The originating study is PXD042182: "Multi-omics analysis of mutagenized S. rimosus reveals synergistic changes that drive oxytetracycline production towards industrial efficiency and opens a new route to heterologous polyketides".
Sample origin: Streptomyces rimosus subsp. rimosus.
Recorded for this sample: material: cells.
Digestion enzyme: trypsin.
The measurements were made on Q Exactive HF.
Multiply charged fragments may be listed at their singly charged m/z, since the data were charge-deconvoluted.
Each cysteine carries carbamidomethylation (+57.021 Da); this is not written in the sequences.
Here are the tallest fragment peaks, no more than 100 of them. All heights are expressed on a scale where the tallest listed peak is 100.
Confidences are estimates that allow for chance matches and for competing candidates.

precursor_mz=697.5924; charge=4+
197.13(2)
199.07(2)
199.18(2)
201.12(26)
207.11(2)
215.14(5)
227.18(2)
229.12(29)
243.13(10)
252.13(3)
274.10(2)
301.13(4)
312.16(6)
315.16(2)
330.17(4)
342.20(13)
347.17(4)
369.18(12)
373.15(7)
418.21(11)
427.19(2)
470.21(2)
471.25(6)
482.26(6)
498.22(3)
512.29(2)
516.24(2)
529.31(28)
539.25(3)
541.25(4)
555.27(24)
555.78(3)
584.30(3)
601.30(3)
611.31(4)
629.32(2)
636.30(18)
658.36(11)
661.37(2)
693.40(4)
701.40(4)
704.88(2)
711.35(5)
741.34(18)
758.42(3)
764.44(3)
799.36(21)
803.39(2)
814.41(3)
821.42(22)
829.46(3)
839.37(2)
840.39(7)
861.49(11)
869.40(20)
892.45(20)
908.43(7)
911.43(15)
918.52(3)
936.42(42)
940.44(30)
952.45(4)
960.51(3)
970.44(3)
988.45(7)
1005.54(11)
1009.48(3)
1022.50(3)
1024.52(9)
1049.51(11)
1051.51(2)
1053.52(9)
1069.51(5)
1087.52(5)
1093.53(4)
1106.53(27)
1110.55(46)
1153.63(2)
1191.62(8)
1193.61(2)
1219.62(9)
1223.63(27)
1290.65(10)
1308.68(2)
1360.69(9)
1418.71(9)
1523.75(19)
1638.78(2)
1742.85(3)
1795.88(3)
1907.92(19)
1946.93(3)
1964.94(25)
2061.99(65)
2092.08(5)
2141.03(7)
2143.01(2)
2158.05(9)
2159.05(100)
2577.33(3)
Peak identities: {"y3 +GDR": 347.17, "y4 +A": 418.21, "y5 +H": 555.27, "y6 +W": 741.34, "y7 +Q": 869.40, "y8 +A": 940.44, "y9 +I": 1053.52, "y10 +G": 1110.55, "y10++": 555.78, "y11 +L": 1223.63, "y12 +H": 1360.69, "y13 +Y": 1523.75, "y14 +D": 1638.78, "y17 +PAT": 1907.92, "y18 +G": 1964.94, "y19 +P": 2061.99, "y20 +P": 2159.05, "b2 +DL": 229.12, "b3 +L": 342.20, "b4 +E": 471.25, "b6 +SA": 629.32, "b23+++": 814.41, "y10-NH3": 1093.53, "y18-H2O": 1946.93, "y19-H2O++": 1022.50, "y20-H2O": 2141.03, "y21-H2O++": 1106.53, "b6-H2O": 611.31, "a2": 201.12, "internal LL-CO": 199.18, "internal LE-CO": 215.14, "internal LL": 227.18, "internal LE": 243.13, "internal PPG": 252.13, "internal YH": 301.13, "internal LES-H2O": 312.16, "internal LES": 330.17, "internal PGPATD": 539.25}
Match: DLLESAPPGPATDYHLGIAQWHAGDR
Certainty: 99%
Calculated monoisotopic mass: 2786.3412 Da
Mass error: -0.3 ppm
Share of listed intensity explained: 58%
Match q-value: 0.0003
Source protein: DUF5107 domain-containing protein (SRIMR7_07075, A0ABY3YV89)
Location: 468-493
Species: Streptomyces rimosus
Precursor neutral mass: 2786.340 Da